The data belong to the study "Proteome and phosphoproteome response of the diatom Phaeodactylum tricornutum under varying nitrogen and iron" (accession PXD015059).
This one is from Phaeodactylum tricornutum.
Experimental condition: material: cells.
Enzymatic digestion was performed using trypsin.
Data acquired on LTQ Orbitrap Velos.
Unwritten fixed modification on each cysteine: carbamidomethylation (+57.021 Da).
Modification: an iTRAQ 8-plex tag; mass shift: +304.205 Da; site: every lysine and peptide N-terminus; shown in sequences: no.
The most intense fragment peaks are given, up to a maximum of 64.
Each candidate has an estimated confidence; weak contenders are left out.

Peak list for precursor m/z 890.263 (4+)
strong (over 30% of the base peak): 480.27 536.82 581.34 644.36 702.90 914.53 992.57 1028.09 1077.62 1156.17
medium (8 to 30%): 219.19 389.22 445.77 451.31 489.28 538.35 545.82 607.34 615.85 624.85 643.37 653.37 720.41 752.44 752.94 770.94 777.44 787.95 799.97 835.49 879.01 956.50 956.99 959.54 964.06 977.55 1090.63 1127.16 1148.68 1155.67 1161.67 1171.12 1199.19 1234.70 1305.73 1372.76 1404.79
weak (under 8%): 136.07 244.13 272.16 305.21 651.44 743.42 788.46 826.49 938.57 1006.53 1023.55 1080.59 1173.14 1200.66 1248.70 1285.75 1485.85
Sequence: STNIGISLASGVVAGVASAIISHPADTLLSK
Match confidence: 0.99
Mods: only the fixed ones | Calculated monoisotopic mass: 3557.0290 Da | Share of listed intensity explained: 58% | Backbone bonds with an ion: 23 of 30 | Protein's organism: Phaeodactylum tricornutum
Identified fragments:
451.31 y1
538.35 y2
651.44 y3
1148.68 y8
1285.75 y9
643.37 y9^2
1372.76 y10
1485.85 y11
743.42 y11^2
799.97 y12^2
835.49 y13^2
879.01 y14^2
914.53 y15^2
964.06 y16^2
992.57 y17^2
1028.09 y18^2
1077.62 y19^2
1127.16 y20^2
1155.67 y21^2
1199.19 y22^2
1234.70 y23^2
607.34 b3
720.41 b4
777.44 b5
977.55 b7
1090.63 b8
1161.67 b9
1248.70 b10
1305.73 b11
1404.79 b12
826.49 y13-H2O^2
959.54 b7-H2O
244.13 internal-SGV
272.16 internal-SLA
305.21 tag ion
1156.17 y21^2 M+1